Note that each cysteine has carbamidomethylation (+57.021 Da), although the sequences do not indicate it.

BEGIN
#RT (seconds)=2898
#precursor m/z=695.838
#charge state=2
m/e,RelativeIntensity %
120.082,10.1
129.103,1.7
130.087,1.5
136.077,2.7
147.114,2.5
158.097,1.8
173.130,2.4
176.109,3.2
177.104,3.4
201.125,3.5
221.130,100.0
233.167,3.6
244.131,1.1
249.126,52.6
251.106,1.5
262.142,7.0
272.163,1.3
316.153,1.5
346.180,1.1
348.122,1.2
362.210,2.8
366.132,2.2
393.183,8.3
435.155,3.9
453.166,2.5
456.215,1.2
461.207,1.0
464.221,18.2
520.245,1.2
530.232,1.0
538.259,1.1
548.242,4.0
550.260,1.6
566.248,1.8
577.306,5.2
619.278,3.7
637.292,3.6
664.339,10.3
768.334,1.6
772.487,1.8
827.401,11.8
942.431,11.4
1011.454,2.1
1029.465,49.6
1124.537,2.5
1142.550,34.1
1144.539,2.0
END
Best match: TFISDYSIAMDK, 99%
Modified residues: none
Molecular formula: C62H95N13O21S
Theoretical neutral mass: 1389.6486 Da
Share of listed intensity explained: 89%
Protein: Gastric inhibitory polypeptide (GIP, P09681)
Taxon: Homo sapiens
Order not shown by the fragments: T1-F2
Fragment ions: imm(F) (120.082) | y1-H2O (129.103) | y1-NH3 (130.087) | imm(Y) (136.077) | y1 (147.114) | int IS-CO (173.130) | int IS (201.125) | a2 (221.130) | y2-H2O (244.131) | b2 (249.126) | int YS (251.106) | y2 (262.142) | int SIA (272.163) | int ISD (316.153) | int SDY-H2O (348.122) | b3 (362.210) | int SDY (366.132) | y3 (393.183) | int SDYS (453.166) | y4 (464.221) | y5 (577.306) | y6 (664.339) | y7 (827.401) | y8 (942.431) | y9-H2O (1011.454) | y9 (1029.465) | y10-H2O (1124.537) | y10 (1142.550)

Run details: The sample was obtained from Homo sapiens. Fragmented by HCD.